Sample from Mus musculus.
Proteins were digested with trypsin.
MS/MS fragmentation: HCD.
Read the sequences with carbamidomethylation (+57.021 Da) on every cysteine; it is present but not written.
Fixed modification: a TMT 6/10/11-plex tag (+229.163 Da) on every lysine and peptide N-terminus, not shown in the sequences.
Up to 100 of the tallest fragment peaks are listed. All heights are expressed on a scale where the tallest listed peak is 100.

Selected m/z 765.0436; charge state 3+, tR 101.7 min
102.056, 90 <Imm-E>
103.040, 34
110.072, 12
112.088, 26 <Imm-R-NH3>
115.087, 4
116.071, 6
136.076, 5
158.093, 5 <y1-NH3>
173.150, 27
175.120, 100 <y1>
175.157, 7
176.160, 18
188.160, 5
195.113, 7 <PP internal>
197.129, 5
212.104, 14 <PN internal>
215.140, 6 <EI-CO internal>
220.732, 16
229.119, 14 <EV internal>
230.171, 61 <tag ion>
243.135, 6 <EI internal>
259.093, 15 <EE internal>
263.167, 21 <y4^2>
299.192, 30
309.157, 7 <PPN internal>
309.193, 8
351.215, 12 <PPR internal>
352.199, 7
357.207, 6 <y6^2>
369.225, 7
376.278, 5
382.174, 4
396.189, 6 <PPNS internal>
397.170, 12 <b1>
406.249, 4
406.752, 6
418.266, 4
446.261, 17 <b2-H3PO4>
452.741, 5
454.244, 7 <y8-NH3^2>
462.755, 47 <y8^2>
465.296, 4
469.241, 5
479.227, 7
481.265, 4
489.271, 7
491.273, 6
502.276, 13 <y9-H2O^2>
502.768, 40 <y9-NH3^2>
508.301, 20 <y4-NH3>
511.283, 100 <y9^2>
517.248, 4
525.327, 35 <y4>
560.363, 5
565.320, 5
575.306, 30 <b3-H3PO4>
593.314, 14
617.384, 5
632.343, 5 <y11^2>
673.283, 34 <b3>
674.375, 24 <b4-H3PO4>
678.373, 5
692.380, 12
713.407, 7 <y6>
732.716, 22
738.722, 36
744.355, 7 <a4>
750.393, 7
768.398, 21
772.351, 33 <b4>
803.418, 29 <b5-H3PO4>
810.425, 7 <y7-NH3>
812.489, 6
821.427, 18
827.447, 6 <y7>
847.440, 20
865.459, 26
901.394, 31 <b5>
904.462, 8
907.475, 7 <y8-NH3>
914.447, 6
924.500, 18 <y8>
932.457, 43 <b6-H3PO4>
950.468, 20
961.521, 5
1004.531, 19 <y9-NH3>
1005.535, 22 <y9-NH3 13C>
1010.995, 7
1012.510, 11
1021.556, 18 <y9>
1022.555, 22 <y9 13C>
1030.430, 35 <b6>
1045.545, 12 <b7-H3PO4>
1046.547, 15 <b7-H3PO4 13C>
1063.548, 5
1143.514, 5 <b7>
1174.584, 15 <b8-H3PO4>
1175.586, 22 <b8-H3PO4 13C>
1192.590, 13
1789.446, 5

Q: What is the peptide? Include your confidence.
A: S(+79.97)FEVEEIEPPNSTPPRR
Est. probability: 99%

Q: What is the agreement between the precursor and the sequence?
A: The calculated m/z equals 765.0403; accordingly, the error equals +4.3 ppm.